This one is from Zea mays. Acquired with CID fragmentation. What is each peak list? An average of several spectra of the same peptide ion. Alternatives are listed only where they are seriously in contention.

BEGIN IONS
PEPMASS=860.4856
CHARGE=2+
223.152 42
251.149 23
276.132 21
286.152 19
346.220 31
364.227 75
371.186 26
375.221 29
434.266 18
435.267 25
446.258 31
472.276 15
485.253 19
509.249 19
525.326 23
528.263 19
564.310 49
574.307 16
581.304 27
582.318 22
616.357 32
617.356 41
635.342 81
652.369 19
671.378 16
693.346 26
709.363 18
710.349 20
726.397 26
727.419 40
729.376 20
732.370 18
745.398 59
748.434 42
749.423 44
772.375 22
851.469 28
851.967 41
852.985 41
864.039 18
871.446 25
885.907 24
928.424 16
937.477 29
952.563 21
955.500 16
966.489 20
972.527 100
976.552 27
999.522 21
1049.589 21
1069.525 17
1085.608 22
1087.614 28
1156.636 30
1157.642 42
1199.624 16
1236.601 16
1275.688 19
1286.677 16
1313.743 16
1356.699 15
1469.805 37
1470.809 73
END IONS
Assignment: HILAEAINIEGLALDK
Confidence in the match: secure, 99%
Modifications: none
Chemical formula: C77H130N20O24
Monoisotopic mass: 1718.9567 Da
Bonds covered: 11 of 15
Interpreted peaks:
- a2, 223.15
- b2, 251.15
- b3-H2O, 346.22
- b3, 364.23
- internal EGLA, 371.19
- y3, 375.22
- b4, 435.27
- y4, 446.26
- b5, 564.31
- b11^2+, 581.30
- y6, 616.36
- b6, 635.34
- y14-H2O^2+, 726.40
- y7, 745.40
- b7, 748.43
- prec-H2O^2+, 851.47
- prec-NH3^2+, 851.97
- y9-NH3, 955.50
- y9, 972.53
- y10, 1085.61
- y11, 1156.64
- y11 isotope, 1157.64
- y13, 1356.70
- y14, 1469.81